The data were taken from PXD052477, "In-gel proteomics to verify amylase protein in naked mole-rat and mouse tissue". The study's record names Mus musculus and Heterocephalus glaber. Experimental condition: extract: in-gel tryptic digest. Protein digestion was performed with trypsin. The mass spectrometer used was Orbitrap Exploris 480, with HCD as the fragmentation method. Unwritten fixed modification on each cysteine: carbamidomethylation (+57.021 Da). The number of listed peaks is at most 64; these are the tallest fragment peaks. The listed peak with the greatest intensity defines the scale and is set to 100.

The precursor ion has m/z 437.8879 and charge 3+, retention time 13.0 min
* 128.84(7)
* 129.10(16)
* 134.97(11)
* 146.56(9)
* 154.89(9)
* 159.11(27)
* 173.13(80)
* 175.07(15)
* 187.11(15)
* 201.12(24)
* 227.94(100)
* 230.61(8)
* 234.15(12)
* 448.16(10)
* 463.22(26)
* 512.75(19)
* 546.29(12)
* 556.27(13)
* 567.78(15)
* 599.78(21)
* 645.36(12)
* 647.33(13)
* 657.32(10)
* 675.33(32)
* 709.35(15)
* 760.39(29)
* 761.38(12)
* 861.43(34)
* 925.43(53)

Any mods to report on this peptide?
Yes. Modification(s): oxidation on M8.

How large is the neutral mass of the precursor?
The calculation (m/z − 1.00728) × 3 returns 1310.642 Da.

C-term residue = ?
Lysine, K.

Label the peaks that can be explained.
234.15	y2
709.35	y6
925.43	y8
463.22	y8^2+
512.75	y9^2+
556.27	y10^2+
599.78	y11^2+
201.12	b2
129.10	y1-18
645.36	y6-64
861.43	y8-64
173.13	a2

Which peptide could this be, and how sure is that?
ISSVSEAM[+15.9949]KESK, 0.99